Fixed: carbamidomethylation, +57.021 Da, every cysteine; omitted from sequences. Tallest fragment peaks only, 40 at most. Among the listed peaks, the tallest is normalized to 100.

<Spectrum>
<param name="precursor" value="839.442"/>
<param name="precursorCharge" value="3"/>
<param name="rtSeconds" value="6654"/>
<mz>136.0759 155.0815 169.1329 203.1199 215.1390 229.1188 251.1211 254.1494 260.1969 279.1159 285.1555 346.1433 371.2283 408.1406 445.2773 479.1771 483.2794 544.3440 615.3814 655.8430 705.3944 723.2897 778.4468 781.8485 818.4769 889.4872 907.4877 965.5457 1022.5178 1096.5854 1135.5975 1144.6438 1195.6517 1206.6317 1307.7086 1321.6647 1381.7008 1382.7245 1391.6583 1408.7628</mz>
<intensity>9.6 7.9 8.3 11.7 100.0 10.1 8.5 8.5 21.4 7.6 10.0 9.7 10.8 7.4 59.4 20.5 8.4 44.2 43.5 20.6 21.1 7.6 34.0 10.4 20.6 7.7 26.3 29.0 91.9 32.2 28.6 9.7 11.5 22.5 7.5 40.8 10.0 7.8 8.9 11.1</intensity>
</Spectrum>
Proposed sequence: KKGYEVLFMVDAIDEYAVGQLK 99%
Modifications: none | Monoisotopic mass: 2515.3032 Da | Order not fixed by the main ion series: K1-V6, G19-Q20, L21-K22
Identified fragments: 1022.52 = y_9, 445.28 = y_4, 544.34 = y_5, 615.38 = y_6, 1321.66 = y_12, 778.45 = y_7, 1096.59 = b_9, 965.55 = b_8, 1135.60 = y_10, 907.49 = y_8, 1206.63 = y_11, 260.20 = y_2, 705.39 = b_6, 655.84 = b_11 2+, 818.48 = b_7, 479.18 = internal DEYA, 1195.65 = b_10, 371.23 = y_3-NH3, 229.12 = internal EV, 285.16 = internal VGQ, 346.14 = internal MVD, 136.08 = Y immonium, 251.12 = internal FM-CO, 483.28 = b_8 2+, 279.12 = internal FM, 408.14 = internal DEY

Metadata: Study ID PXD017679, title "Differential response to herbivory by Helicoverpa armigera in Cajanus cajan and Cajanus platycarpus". The specimen is from Cajanus cajan. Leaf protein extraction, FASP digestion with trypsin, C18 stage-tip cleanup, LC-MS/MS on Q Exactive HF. Sample conditions: material: leaf. Digestion protease: trypsin. For these measurements the instrument was Q Exactive HF.